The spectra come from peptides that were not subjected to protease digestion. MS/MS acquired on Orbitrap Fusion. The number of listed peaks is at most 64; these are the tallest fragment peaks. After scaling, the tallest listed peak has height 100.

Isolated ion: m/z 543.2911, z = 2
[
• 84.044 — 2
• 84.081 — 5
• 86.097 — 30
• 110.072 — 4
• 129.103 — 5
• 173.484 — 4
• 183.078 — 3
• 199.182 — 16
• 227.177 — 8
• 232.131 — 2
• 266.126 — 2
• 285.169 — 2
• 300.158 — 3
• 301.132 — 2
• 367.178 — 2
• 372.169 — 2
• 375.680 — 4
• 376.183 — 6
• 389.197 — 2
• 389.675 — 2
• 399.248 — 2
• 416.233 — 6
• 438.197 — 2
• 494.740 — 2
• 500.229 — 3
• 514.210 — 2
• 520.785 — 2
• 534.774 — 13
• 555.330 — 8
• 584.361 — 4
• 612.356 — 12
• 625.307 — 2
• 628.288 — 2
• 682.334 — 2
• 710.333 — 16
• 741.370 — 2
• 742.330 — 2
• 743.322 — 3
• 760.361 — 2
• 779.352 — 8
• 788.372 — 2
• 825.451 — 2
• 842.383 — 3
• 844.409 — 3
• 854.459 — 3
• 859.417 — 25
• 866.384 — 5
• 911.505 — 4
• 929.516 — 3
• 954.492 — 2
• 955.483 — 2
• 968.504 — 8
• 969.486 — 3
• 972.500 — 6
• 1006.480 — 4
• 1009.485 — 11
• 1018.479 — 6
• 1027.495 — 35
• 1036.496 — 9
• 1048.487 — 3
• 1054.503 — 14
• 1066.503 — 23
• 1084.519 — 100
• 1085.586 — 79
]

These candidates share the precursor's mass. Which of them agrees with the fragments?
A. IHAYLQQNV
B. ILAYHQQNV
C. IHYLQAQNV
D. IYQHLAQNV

B fits best.

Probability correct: 99%
Fragment matches: 84.044 (imm. Q-17) | 86.097 (imm. L/I) | 110.072 (imm. H) | 199.182 (a2) | 227.177 (b2) | 232.131 (y2) | 372.169 (internal AYH) | 500.229 (internal AYHQ) | 625.307 (y5) | 788.372 (y6) | 842.383 (y7-17) | 854.459 (b7) | 859.417 (y7) | 968.504 (b8) | 972.500 (y8) | 1085.586 (precursor)